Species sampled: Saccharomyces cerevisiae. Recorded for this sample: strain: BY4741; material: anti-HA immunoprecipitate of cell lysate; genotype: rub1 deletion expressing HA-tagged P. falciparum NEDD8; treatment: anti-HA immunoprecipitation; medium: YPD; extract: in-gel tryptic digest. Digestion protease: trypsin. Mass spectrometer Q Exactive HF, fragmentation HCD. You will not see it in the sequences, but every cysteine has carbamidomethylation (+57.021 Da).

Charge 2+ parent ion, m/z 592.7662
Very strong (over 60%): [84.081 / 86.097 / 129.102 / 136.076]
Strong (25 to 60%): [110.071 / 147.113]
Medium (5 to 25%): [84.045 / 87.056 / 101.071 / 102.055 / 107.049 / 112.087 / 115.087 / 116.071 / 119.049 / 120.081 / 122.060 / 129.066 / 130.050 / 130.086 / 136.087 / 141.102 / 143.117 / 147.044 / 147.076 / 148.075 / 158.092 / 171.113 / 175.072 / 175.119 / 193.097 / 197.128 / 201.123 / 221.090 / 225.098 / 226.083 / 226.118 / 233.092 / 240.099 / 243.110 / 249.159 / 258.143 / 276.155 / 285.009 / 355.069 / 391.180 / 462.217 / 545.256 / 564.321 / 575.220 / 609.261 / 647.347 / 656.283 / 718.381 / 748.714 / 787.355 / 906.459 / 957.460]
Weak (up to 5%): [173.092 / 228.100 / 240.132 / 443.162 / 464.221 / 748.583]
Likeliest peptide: YGLNQM[Oxidation]ADEK
Conf.: confident
Theoretical neutral mass: 1183.5179 Da
Matched intensity: 57%
Cleavages seen: 6 of 9
Protein match: Plasma membrane ATPase 1 (PMA1, P05030)
Location: 100-109
Measured neutral mass: 1183.518 Da
Annotated peaks: imm. Y = 136.076, imm. L/I = 86.097, imm. K-NH3 = 84.081, y1-H2O = 129.102, y1 = 147.113, y1-NH3 = 130.086, y2-H2O = 258.143, imm. E-H2O = 84.045, b2 = 221.090, y2 = 276.155, imm. Q = 101.071, y4 = 462.217, imm. E = 102.055, a2 = 193.097, y7-CH4SO = 787.355, y5-CH4SO = 545.256, y9-CH4SO = 957.460, imm. N = 87.056, y3 = 391.180, y5 = 609.261